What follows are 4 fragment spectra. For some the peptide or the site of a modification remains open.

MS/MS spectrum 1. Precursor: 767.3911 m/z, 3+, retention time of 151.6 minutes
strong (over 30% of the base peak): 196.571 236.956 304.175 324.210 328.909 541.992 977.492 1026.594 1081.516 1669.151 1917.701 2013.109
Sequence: not identified

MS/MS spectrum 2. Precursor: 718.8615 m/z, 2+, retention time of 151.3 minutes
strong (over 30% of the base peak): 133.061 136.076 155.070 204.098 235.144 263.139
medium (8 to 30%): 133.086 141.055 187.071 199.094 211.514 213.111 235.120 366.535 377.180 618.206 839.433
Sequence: unidentified

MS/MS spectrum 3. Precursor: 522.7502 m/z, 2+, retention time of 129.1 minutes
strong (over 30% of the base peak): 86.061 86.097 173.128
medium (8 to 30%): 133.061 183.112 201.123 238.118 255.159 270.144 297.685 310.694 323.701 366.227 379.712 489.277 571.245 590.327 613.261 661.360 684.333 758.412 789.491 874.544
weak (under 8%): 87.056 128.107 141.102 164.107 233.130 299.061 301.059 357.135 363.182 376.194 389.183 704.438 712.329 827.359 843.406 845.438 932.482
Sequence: no reliable match

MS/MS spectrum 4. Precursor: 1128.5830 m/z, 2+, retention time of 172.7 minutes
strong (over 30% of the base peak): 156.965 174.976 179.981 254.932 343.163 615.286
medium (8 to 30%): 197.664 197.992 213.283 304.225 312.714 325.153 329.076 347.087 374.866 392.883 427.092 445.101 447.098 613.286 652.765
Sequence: GPP(ox)GPSGAP(ox)GVP(ox)GVPGPRGQKGER (10%) or GPP(ox)GPSGAP(ox)GVPGVP(ox)GPRGQKGER (10%) or GPP(ox)GPSGAPGVP(ox)GVP(ox)GPRGQKGER (10%)
Annotated peaks for the first candidate:
- 325.15: b4

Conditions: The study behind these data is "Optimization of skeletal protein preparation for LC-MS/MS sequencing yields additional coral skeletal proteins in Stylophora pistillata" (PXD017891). Sample source (organism): Stylophora pistillata. The study tested four post-extraction purification protocols for proteins from cleaned, acid-decalcified coral skeleton (two centrifugal ultrafiltration protocols and two acetone precipitation protocols). The aim was to define a comprehensive skeletal proteome. Water-soluble and water-insoluble organic matrix fractions were analysed separately for each protocol, all from one colony. The proteins had been digested by trypsin. The mass spectrometer used for acquisition was Orbitrap Fusion Lumos.